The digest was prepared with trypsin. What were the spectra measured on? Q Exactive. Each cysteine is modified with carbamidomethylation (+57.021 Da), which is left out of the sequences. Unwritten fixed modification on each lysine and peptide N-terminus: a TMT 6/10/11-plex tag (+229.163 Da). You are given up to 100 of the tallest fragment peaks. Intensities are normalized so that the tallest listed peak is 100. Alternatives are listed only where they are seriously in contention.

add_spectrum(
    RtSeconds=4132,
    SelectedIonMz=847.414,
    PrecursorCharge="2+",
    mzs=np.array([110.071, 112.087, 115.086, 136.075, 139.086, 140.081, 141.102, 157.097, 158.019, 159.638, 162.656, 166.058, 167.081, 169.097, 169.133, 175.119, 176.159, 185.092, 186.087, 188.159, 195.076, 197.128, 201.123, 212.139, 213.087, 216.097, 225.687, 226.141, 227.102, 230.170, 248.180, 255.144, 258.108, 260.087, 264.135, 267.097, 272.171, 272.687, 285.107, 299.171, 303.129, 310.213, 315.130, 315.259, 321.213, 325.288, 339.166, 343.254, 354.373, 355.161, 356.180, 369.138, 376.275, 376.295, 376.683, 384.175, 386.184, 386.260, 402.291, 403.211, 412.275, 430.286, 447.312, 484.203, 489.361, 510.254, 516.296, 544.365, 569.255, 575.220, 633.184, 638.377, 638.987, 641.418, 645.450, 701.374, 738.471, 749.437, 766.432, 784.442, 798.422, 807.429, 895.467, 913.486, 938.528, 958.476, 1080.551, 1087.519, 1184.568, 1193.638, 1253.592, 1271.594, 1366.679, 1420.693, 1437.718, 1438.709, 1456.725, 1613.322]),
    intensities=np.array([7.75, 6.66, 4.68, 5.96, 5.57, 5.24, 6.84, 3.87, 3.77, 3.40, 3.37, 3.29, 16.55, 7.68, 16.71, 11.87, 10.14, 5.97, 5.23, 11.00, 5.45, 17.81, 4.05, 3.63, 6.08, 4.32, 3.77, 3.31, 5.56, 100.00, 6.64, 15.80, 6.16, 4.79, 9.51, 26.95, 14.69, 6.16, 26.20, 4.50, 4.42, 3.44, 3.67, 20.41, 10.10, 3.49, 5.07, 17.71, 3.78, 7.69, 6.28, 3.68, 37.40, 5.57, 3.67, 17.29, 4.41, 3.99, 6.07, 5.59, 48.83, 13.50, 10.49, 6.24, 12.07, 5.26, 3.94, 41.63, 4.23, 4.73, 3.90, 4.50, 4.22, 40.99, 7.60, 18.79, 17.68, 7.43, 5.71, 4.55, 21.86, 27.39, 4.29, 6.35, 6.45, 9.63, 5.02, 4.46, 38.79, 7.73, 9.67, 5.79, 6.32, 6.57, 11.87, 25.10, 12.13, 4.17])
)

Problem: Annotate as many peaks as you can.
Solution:
y1 +R	175.119
y2 +P	272.171
y3 +M	403.211
y4 +L	516.296
y6 +GQ	701.374
y8 +QE	958.476
y9 +E	1087.519
y10 +P	1184.568
b1 +L	343.254
b2 +S[Phospho]	510.254
y2-NH3	255.144
y3-NH3	386.184
y11-H3PO4	1253.592
b2-H3PO4	412.275
b5-H3PO4	766.432
b6-H3PO4	895.467
b8-H3PO4	1080.551
b9-H3PO4	1193.638
a1	315.259
p-H3PO4^2	798.422
GQL internal	299.171
QEG internal	315.130
PEQ internal	355.161
PEQE internal	484.203
immonium R-NH3	112.087
whole tag	230.170

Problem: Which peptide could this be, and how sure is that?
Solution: LS[Phospho]PEQEGQLMPR
Confidence: 99%

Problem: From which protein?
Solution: Integrator complex subunit 1 (INTS1, Q8N201), residues 306 to 317.

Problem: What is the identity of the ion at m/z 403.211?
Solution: m/z 403.211 = y3; the last 3 residues (MPR), charge 1+.

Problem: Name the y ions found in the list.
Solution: y1, y2, y3, y4, y6, y8, y9 and y10.

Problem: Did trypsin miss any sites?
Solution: Zero missed sites.